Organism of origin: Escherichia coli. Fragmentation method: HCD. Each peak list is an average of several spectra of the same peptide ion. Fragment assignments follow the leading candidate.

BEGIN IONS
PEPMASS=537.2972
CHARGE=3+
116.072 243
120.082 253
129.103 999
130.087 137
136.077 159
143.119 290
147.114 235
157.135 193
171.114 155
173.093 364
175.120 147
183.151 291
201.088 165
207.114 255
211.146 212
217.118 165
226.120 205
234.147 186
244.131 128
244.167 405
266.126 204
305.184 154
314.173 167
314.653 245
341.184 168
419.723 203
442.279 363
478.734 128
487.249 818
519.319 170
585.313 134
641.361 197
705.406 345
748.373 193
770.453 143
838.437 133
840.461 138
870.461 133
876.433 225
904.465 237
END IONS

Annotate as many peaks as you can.
129.103	y1-H2O
173.093	a2
705.406	y13^2
147.114	y1
641.361	y12^2
234.147	y2
519.319	y5
201.088	b2
217.118	y2-NH3
305.184	y3
130.087	y1-NH3
870.461	y8

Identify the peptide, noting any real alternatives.
1. AEKINALETVTIASK + a sodium ion in place of a proton (+21.982 Da) (site open), 99%

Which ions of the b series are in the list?
b2.